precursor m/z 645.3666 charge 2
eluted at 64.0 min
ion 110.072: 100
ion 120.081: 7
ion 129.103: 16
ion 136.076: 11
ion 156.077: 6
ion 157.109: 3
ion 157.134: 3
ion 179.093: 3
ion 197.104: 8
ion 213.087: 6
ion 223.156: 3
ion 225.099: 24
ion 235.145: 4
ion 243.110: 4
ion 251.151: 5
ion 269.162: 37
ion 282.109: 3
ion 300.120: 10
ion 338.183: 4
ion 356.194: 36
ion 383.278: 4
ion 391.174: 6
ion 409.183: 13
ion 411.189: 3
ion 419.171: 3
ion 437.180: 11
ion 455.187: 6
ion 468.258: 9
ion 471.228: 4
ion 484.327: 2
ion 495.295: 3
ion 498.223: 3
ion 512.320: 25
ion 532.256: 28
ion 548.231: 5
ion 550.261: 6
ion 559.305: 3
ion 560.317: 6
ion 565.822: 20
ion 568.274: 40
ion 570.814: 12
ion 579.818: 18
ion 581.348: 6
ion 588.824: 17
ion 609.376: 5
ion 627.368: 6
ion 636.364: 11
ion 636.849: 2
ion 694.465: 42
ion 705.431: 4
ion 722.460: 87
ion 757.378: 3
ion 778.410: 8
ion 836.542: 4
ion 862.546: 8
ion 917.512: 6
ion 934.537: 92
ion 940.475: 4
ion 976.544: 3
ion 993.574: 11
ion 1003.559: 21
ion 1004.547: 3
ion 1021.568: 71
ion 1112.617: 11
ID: RLIEPIPDSHI
Probability correct: 99%
Other possibilities: n/a
Theoretical neutral mass: 1288.7139 Da
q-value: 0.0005
From protein: E3 ubiquitin-protein ligase Midline-1 (MID1, O15344)
Protein's organism: Homo sapiens
Order not shown by the fragments: R1-I3, P7-D8
Assignments: 110.072: immonium H | 197.104: int(SH-CO) | 213.087: int(PD) | 225.099: int(SH) | 251.151: y(2)-H2O | 269.162: y(2) | 282.109: int(PDS-H2O) | 300.120: int(PDS) | 338.183: y(3)-H2O | 356.194: y(3) | 383.278: b(3) | 437.180: int(PDSH) | 484.327: a(4) | 495.295: b(4)-NH3 | 512.320: b(4) | 550.261: y(5)-H2O | 568.274: y(5) | 570.814: b(10)-H2O++ | 579.818: b(10)++ | 609.376: b(5) | 636.364: p-H2O++ | 636.849: p-NH3++ | 694.465: a(6) | 705.431: b(6)-NH3 | 722.460: b(6) | 778.410: y(7) | 917.512: b(8)-NH3 | 934.537: b(8) | 993.574: a(9) | 1003.559: b(9)-H2O | 1004.547: b(9)-NH3 | 1021.568: b(9)

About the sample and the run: Sample species: Homo sapiens. Sample details: extract: MHC class I immunoprecipitated peptides. Protease: none. What were the spectra measured on? orbitrap.